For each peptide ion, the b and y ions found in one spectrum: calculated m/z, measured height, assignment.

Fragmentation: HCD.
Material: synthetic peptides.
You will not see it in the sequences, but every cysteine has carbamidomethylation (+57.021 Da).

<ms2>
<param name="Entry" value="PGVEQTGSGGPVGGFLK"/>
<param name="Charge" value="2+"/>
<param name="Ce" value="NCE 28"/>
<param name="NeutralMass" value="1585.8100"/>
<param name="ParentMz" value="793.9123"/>
<peaks>
<p mz="147.113" intensity="392" ion="y1"/>
<p mz="155.081" intensity="773" ion="b2"/>
<p mz="254.150" intensity="806" ion="b3"/>
<p mz="260.197" intensity="378" ion="y2"/>
<p mz="383.193" intensity="999" ion="b4"/>
<p mz="407.265" intensity="129" ion="y3"/>
<p mz="464.287" intensity="175" ion="y4"/>
<p mz="511.251" intensity="486" ion="b5"/>
<p mz="521.308" intensity="673" ion="y5"/>
<p mz="538.790" intensity="22" ion="y12^2+"/>
<p mz="602.820" intensity="14" ion="y13^2+"/>
<p mz="612.299" intensity="262" ion="b6"/>
<p mz="620.377" intensity="35" ion="y6"/>
<p mz="667.341" intensity="39" ion="y14^2+"/>
<p mz="669.320" intensity="72" ion="b7"/>
<p mz="716.875" intensity="24" ion="y15^2+"/>
<p mz="717.429" intensity="172" ion="y7"/>
<p mz="745.386" intensity="23" ion="y16^2+"/>
<p mz="756.352" intensity="111" ion="b8"/>
<p mz="774.451" intensity="186" ion="y8"/>
<p mz="813.374" intensity="59" ion="b9"/>
<p mz="831.472" intensity="352" ion="y9"/>
<p mz="870.395" intensity="101" ion="b10"/>
<p mz="918.504" intensity="251" ion="y10"/>
<p mz="967.448" intensity="18" ion="b11"/>
<p mz="975.526" intensity="720" ion="y11"/>
<p mz="1066.516" intensity="151" ion="b12"/>
<p mz="1076.573" intensity="625" ion="y12"/>
<p mz="1123.538" intensity="23" ion="b13"/>
<p mz="1180.559" intensity="66" ion="b14"/>
<p mz="1204.632" intensity="305" ion="y13"/>
<p mz="1327.628" intensity="107" ion="b15"/>
<p mz="1333.675" intensity="275" ion="y14"/>
<p mz="1432.743" intensity="30" ion="y15"/>
<p mz="1440.712" intensity="65" ion="b16"/>
<p mz="1489.765" intensity="80" ion="y16"/>
</peaks>
</ms2>

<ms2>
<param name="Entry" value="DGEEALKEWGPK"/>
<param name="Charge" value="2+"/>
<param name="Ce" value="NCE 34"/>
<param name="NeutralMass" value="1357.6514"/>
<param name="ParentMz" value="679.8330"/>
<peaks>
<p mz="147.113" intensity="249" ion="y1"/>
<p mz="173.056" intensity="428" ion="b2"/>
<p mz="244.166" intensity="547" ion="y2"/>
<p mz="301.187" intensity="669" ion="y3"/>
<p mz="302.098" intensity="821" ion="b3"/>
<p mz="372.706" intensity="49" ion="y6^2+"/>
<p mz="429.248" intensity="58" ion="y7^2+"/>
<p mz="431.141" intensity="329" ion="b4"/>
<p mz="464.766" intensity="194" ion="y8^2+"/>
<p mz="487.266" intensity="825" ion="y4"/>
<p mz="502.178" intensity="388" ion="b5"/>
<p mz="529.287" intensity="447" ion="y9^2+"/>
<p mz="593.809" intensity="148" ion="y10^2+"/>
<p mz="615.262" intensity="118" ion="b6"/>
<p mz="616.309" intensity="650" ion="y5"/>
<p mz="622.320" intensity="661" ion="y11^2+"/>
<p mz="743.357" intensity="19" ion="b7"/>
<p mz="744.404" intensity="999" ion="y6"/>
<p mz="857.488" intensity="858" ion="y7"/>
<p mz="872.400" intensity="174" ion="b8"/>
<p mz="928.525" intensity="937" ion="y8"/>
<p mz="1057.568" intensity="389" ion="y9"/>
<p mz="1115.500" intensity="87" ion="b10"/>
<p mz="1186.610" intensity="31" ion="y10"/>
</peaks>
</ms2>

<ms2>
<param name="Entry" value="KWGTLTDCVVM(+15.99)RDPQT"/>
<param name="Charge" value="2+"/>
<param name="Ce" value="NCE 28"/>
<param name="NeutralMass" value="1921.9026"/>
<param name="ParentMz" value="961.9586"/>
<peaks>
<p mz="248.124" intensity="11" ion="y2"/>
<p mz="315.182" intensity="44" ion="b2"/>
<p mz="345.177" intensity="138" ion="y3"/>
<p mz="372.203" intensity="14" ion="b3"/>
<p mz="473.251" intensity="12" ion="b4"/>
<p mz="586.335" intensity="33" ion="b5"/>
<p mz="616.305" intensity="27" ion="y5"/>
<p mz="687.382" intensity="17" ion="b6"/>
<p mz="763.340" intensity="32" ion="y6"/>
<p mz="789.874" intensity="95" ion="b13^2+"/>
<p mz="802.409" intensity="65" ion="b7"/>
<p mz="838.400" intensity="21" ion="b14^2+"/>
<p mz="862.409" intensity="34" ion="y7"/>
<p mz="897.911" intensity="21" ion="y15^2+"/>
<p mz="902.429" intensity="107" ion="b15^2+"/>
<p mz="961.477" intensity="350" ion="y8"/>
<p mz="962.440" intensity="999" ion="b8"/>
<p mz="1061.508" intensity="11" ion="b9"/>
<p mz="1121.508" intensity="63" ion="y9"/>
<p mz="1160.577" intensity="18" ion="b10"/>
<p mz="1236.535" intensity="19" ion="y10"/>
<p mz="1337.582" intensity="26" ion="y11"/>
<p mz="1450.667" intensity="18" ion="y12"/>
<p mz="1578.740" intensity="10" ion="b13"/>
</peaks>
</ms2>

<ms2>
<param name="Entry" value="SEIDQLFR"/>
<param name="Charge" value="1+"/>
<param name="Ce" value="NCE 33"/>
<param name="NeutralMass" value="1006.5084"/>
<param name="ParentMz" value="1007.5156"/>
<peaks>
<p mz="175.119" intensity="276" ion="y1"/>
<p mz="217.082" intensity="116" ion="b2"/>
<p mz="322.187" intensity="58" ion="y2"/>
<p mz="330.166" intensity="82" ion="b3"/>
<p mz="435.271" intensity="45" ion="y3"/>
<p mz="445.193" intensity="97" ion="b4"/>
<p mz="563.330" intensity="999" ion="y4"/>
<p mz="573.251" intensity="134" ion="b5"/>
<p mz="678.357" intensity="40" ion="y5"/>
<p mz="686.336" intensity="111" ion="b6"/>
<p mz="791.441" intensity="232" ion="y6"/>
<p mz="833.404" intensity="13" ion="b7"/>
</peaks>
</ms2>

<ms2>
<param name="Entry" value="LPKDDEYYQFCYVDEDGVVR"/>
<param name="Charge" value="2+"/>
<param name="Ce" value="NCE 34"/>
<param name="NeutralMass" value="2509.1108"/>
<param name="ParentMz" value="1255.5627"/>
<peaks>
<p mz="175.119" intensity="300" ion="y1"/>
<p mz="211.144" intensity="108" ion="b2"/>
<p mz="274.187" intensity="77" ion="y2"/>
<p mz="339.239" intensity="109" ion="b3"/>
<p mz="430.277" intensity="999" ion="y4"/>
<p mz="454.266" intensity="102" ion="b4"/>
<p mz="545.304" intensity="170" ion="y5"/>
<p mz="569.293" intensity="116" ion="b5"/>
<p mz="674.347" intensity="554" ion="y6"/>
<p mz="698.336" intensity="155" ion="b6"/>
<p mz="730.314" intensity="50" ion="b11^2+"/>
<p mz="789.374" intensity="291" ion="y7"/>
<p mz="861.399" intensity="225" ion="b7"/>
<p mz="888.442" intensity="196" ion="y8"/>
<p mz="1024.462" intensity="95" ion="b8"/>
<p mz="1051.505" intensity="240" ion="y9"/>
<p mz="1150.494" intensity="62" ion="y18^2+"/>
<p mz="1152.521" intensity="89" ion="b9"/>
<p mz="1199.021" intensity="209" ion="y19^2+"/>
<p mz="1211.536" intensity="410" ion="y10"/>
<p mz="1299.589" intensity="86" ion="b10"/>
<p mz="1358.604" intensity="543" ion="y11"/>
<p mz="1486.663" intensity="314" ion="y12"/>
<p mz="1649.726" intensity="321" ion="y13"/>
<p mz="1812.790" intensity="134" ion="y14"/>
</peaks>
</ms2>

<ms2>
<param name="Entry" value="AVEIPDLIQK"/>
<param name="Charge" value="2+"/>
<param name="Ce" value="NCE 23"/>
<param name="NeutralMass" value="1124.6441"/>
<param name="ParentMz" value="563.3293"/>
<peaks>
<p mz="147.113" intensity="20" ion="y1"/>
<p mz="171.113" intensity="274" ion="b2"/>
<p mz="275.171" intensity="20" ion="y2"/>
<p mz="300.155" intensity="472" ion="b3"/>
<p mz="357.213" intensity="112" ion="y6^2+"/>
<p mz="388.255" intensity="12" ion="y3"/>
<p mz="413.239" intensity="137" ion="b4"/>
<p mz="413.755" intensity="14" ion="y7^2+"/>
<p mz="478.277" intensity="23" ion="y8^2+"/>
<p mz="501.340" intensity="22" ion="y4"/>
<p mz="527.811" intensity="10" ion="y9^2+"/>
<p mz="616.366" intensity="16" ion="y5"/>
<p mz="713.419" intensity="999" ion="y6"/>
<p mz="738.403" intensity="8" ion="b7"/>
<p mz="826.503" intensity="188" ion="y7"/>
<p mz="851.487" intensity="12" ion="b8"/>
<p mz="955.546" intensity="437" ion="y8"/>
<p mz="979.546" intensity="8" ion="b9"/>
</peaks>
</ms2>

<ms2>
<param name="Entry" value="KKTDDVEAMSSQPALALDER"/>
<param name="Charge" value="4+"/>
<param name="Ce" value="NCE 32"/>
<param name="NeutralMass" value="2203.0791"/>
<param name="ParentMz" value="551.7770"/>
<peaks>
<p mz="129.102" intensity="584" ion="b2^2+"/>
<p mz="175.119" intensity="388" ion="y1"/>
<p mz="257.197" intensity="31" ion="b2"/>
<p mz="266.640" intensity="36" ion="y4^2+"/>
<p mz="294.653" intensity="30" ion="b5^2+"/>
<p mz="302.158" intensity="27" ion="y5^2+"/>
<p mz="304.162" intensity="927" ion="y2"/>
<p mz="344.187" intensity="35" ion="b6^2+"/>
<p mz="358.701" intensity="17" ion="y6^2+"/>
<p mz="408.709" intensity="82" ion="b7^2+"/>
<p mz="419.188" intensity="285" ion="y3"/>
<p mz="442.745" intensity="336" ion="y8^2+"/>
<p mz="444.227" intensity="247" ion="b8^2+"/>
<p mz="473.272" intensity="27" ion="b4"/>
<p mz="509.747" intensity="187" ion="b9^2+"/>
<p mz="532.273" intensity="481" ion="y4"/>
<p mz="553.263" intensity="208" ion="b10^2+"/>
<p mz="588.299" intensity="219" ion="b5"/>
<p mz="596.779" intensity="175" ion="b11^2+"/>
<p mz="603.310" intensity="999" ion="y5"/>
<p mz="660.809" intensity="563" ion="b12^2+"/>
<p mz="687.367" intensity="127" ion="b6"/>
<p mz="709.335" intensity="66" ion="b13^2+"/>
<p mz="716.394" intensity="950" ion="y6"/>
<p mz="744.854" intensity="140" ion="b14^2+"/>
<p mz="759.367" intensity="29" ion="y14^2+"/>
<p mz="787.431" intensity="193" ion="y7"/>
<p mz="801.396" intensity="43" ion="b15^2+"/>
<p mz="816.410" intensity="116" ion="b7"/>
<p mz="884.484" intensity="538" ion="y8"/>
<p mz="887.447" intensity="142" ion="b8"/>
<p mz="1018.487" intensity="85" ion="b9"/>
</peaks>
</ms2>

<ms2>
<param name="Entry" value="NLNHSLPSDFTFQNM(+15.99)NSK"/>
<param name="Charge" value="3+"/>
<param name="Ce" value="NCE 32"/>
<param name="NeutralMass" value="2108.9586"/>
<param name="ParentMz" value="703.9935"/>
<peaks>
<p mz="147.113" intensity="96" ion="y1"/>
<p mz="228.134" intensity="129" ion="b2"/>
<p mz="234.145" intensity="130" ion="y2"/>
<p mz="342.177" intensity="30" ion="b3"/>
<p mz="348.188" intensity="181" ion="y3"/>
<p mz="369.166" intensity="53" ion="y6^2+"/>
<p mz="388.706" intensity="57" ion="b7^2+"/>
<p mz="432.222" intensity="26" ion="b8^2+"/>
<p mz="442.700" intensity="123" ion="y7^2+"/>
<p mz="479.236" intensity="194" ion="b4"/>
<p mz="489.736" intensity="161" ion="b9^2+"/>
<p mz="493.224" intensity="31" ion="y8^2+"/>
<p mz="495.223" intensity="180" ion="y4"/>
<p mz="563.270" intensity="41" ion="b10^2+"/>
<p mz="566.268" intensity="336" ion="b5"/>
<p mz="566.758" intensity="16" ion="y9^2+"/>
<p mz="609.266" intensity="653" ion="y5"/>
<p mz="613.794" intensity="123" ion="b11^2+"/>
<p mz="679.352" intensity="999" ion="b6"/>
<p mz="716.314" intensity="29" ion="y12^2+"/>
<p mz="737.325" intensity="505" ion="y6"/>
<p mz="776.405" intensity="38" ion="b7"/>
<p mz="863.437" intensity="81" ion="b8"/>
<p mz="884.393" intensity="602" ion="y7"/>
<p mz="978.464" intensity="694" ion="b9"/>
<p mz="985.441" intensity="261" ion="y8"/>
<p mz="1125.532" intensity="163" ion="b10"/>
<p mz="1132.509" intensity="54" ion="y9"/>
<p mz="1226.580" intensity="90" ion="b11"/>
<p mz="1247.536" intensity="16" ion="y10"/>
<p mz="1334.568" intensity="30" ion="y11"/>
</peaks>
</ms2>

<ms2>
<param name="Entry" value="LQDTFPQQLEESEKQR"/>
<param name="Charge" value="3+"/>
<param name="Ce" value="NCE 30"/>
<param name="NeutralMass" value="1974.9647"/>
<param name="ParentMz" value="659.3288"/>
<peaks>
<p mz="175.119" intensity="114" ion="y1"/>
<p mz="216.140" intensity="35" ion="y3^2+"/>
<p mz="242.150" intensity="310" ion="b2"/>
<p mz="357.177" intensity="107" ion="b3"/>
<p mz="431.272" intensity="36" ion="y3"/>
<p mz="458.225" intensity="49" ion="b4"/>
<p mz="573.791" intensity="32" ion="y9^2+"/>
<p mz="605.293" intensity="46" ion="b5"/>
<p mz="637.820" intensity="90" ion="y10^2+"/>
<p mz="647.347" intensity="75" ion="y5"/>
<p mz="686.347" intensity="999" ion="y11^2+"/>
<p mz="759.881" intensity="317" ion="y12^2+"/>
<p mz="776.390" intensity="103" ion="y6"/>
<p mz="810.405" intensity="156" ion="y13^2+"/>
<p mz="830.404" intensity="107" ion="b7"/>
<p mz="867.918" intensity="564" ion="y14^2+"/>
<p mz="905.432" intensity="125" ion="y7"/>
<p mz="931.948" intensity="89" ion="y15^2+"/>
<p mz="1018.516" intensity="97" ion="y8"/>
<p mz="1146.575" intensity="80" ion="y9"/>
<p mz="1371.686" intensity="82" ion="y11"/>
</peaks>
</ms2>